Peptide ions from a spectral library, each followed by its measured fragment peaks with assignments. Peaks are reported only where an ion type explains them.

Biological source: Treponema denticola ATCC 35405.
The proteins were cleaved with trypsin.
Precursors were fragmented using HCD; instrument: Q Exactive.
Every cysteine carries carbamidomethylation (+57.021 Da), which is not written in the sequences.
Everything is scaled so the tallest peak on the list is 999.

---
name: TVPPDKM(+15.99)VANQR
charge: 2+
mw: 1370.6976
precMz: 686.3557
mz: [158.092,173.129,175.119,201.123,310.140,341.181,400.193,417.219,431.734,438.235,488.257,505.773,537.774,554.300,577.289,577.786,586.299,587.321,670.365,734.366,798.462,862.456,913.490,1010.537,1074.533,1107.592,1171.582]
height: [36,357,317,44,85,73,20,29,30,67,112,297,247,999,68,73,715,109,170,70,145,34,133,205,107,124,35]
label: ["y1-NH3","a2","y1","b2","internal-PPD","internal-PDK","y3-NH3","y3","y7^2+","internal-PPDK","y4","y9-CH4SO^2+","y9^2+","y10-CH4SO^2+","y10-H2O^2+","y10-NH3^2+","y10^2+","y5","y6-CH4SO","y6","y7-CH4SO","y7","y8-CH4SO","y9-CH4SO","y9","y10-CH4SO","y10"]
Match confidence: almost certain

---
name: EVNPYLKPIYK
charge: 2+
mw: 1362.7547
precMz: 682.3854
mz: [129.102,130.086,136.076,147.113,183.149,184.109,201.124,211.108,211.144,212.103,214.119,226.155,229.118,233.129,242.186,249.160,261.124,277.155,292.166,310.176,325.151,339.239,343.161,374.208,375.167,405.251,422.203,423.263,440.215,452.325,462.782,488.252,502.303,511.308,520.314,559.818,568.327,585.268,599.359,603.277,648.409,712.439,761.492,924.556,941.506,1021.608,1135.656]
height: [464,207,327,281,115,27,863,282,173,61,56,55,252,328,127,58,398,31,99,533,211,85,61,401,185,23,52,30,10,11,50,60,246,310,999,28,26,29,36,12,221,83,201,172,10,253,42]
label: ["y1-H2O","y1-NH3","immonium Y","y1","internal-PI-CO","internal-NP-CO","a2","b2-H2O","internal-PI","internal-NP","internal-VN","internal-KP","b2","internal-PY-CO","internal-LK","internal-YL-CO","internal-PY","internal-YL","y2-H2O","y2","b3-H2O","internal-LKP","b3","internal-PYL","internal-NPY","y3-H2O","b4-H2O","y3","b4","internal-LKPI","y7^2+","internal-NPYL","y4-H2O","y8^2+","y4","y9-NH3^2+","y9^2+","b5-H2O","internal-PYLKP","b5","y5","internal-PYLKPI","y6","y7","b8","y8","y9"]
Match confidence: almost certain

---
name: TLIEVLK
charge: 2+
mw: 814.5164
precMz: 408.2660
mz: [129.102,130.086,147.113,185.165,187.144,197.128,199.181,201.123,213.160,215.139,227.176,229.118,242.186,243.134,260.197,324.193,342.203,356.218,359.266,455.288,470.298,488.309,601.393,714.481]
height: [215,137,254,36,999,19,64,42,27,181,42,56,44,442,237,12,235,52,115,27,38,99,199,24]
label: ["y1-H2O","y1-NH3","y1","internal-VL-CO","a2","b2-H2O","internal-LI-CO","internal-EV-CO","internal-VL","b2","internal-LI","internal-EV","y2-H2O","internal-IE","y2","internal-IEV-H2O","internal-IEV","internal-LIE","y3","internal-LIEV","y4-H2O","y4","y5","y6"]
Match confidence: almost certain

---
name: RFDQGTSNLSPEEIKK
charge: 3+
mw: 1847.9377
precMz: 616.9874
mz: [120.081,129.102,130.086,147.113,257.197,275.208,302.645,314.135,353.170,356.145,372.219,387.680,388.293,402.179,419.204,443.178,444.704,469.230,499.324,510.251,517.336,547.262,576.291,587.260,597.327,604.285,646.378,677.339,687.323,705.333,743.430,764.373,774.353,792.363,830.464,878.412,888.397,889.384,906.405,943.545]
height: [766,999,194,349,60,263,53,107,62,732,192,131,133,57,512,229,63,233,58,122,125,196,62,57,75,333,102,111,121,241,524,94,143,222,259,195,71,97,794,57]
label: ["immonium F","y1-H2O","y1-NH3","y1","y2-H2O","y2","b5^2+","internal-SPE","b6^2+","internal-PEE","y6^2+","b7-H2O^2+","y3","b3-NH3","b3","internal-SPEE","b8-H2O^2+","internal-PEEI","y4-H2O","b9^2+","y4","b4","a5","b5-NH3","internal-PEEIK","b5","y5","a6","b6-H2O","b6","y6","a7","b7-H2O","b7","y7","a8","b8-H2O","b8-NH3","b8","y8"]
Match confidence: almost certain

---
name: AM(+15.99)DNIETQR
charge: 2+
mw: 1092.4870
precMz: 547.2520
mz: [155.082,158.092,175.119,219.080,270.109,286.149,303.177,387.198,404.226,515.258,533.268,646.352,743.368,760.395,875.421]
height: [383,196,999,187,126,108,162,114,452,191,621,330,82,412,663]
label: ["b2-CH4SO","y1-NH3","y1","b2","b3-CH4SO","y2-NH3","y2","y3-NH3","y3","y4-H2O","y4","y5","y6-NH3","y6","y7"]
Match confidence: almost certain